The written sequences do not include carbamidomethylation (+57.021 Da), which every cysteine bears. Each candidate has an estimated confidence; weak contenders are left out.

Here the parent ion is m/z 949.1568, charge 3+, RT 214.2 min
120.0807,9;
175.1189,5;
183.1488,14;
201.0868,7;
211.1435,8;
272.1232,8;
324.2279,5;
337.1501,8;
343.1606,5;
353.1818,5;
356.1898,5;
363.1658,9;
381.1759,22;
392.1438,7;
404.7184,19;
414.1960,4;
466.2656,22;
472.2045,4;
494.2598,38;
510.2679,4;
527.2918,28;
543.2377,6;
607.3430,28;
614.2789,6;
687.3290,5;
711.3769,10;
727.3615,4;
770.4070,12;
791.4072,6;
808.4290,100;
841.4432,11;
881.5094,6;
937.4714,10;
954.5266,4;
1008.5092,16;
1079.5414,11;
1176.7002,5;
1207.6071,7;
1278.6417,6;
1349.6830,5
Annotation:
  175.1189 y1+
  183.1488 internal-PL-CO
  201.0868 internal-AE
  211.1435 internal-PL
  272.1232 internal-AAE
  324.2279 internal-PLL
  343.1606 internal-AAEA
  353.1818 a4+
  356.1898 y7++
  363.1658 b4-H2O+
  381.1759 b4+
  404.7184 y8++
  466.2656 a5+
  494.2598 b5+
  510.2679 y5-NH3+
  527.2918 y5+
  607.3430 b6+
  711.3769 y7+
  770.4070 b7+
  791.4072 y8-NH3+
  808.4290 y8+
  841.4432 b8+
  937.4714 y9+
  954.5266 b9+
  1008.5092 y10+
  1079.5414 y11+
  1207.6071 y12+
  1278.6417 y13+
  1349.6830 y14+
Likeliest peptide: [Gln->pyro-Glu]-QATPLLYALAAEAEAAAQAAEPPSPPASR, probability 99%
Modified residues: cyclisation to pyroglutamate on the N-terminus
Formula: C126H197N33O42
Theoretical neutral mass: 2844.4294 Da
Matched intensity: 87%
Protein: Protein Shroom1 (SHROOM1, Q2M3G4)
Organism: Homo sapiens
Measured neutral mass: 2844.449 Da
Residues whose order the peaks leave open: Q1-P4, A10-A15, P23-S24, P25-S28

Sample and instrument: Material from Homo sapiens was analysed. Enzyme used for proteolysis: trypsin. The fragments were produced by HCD.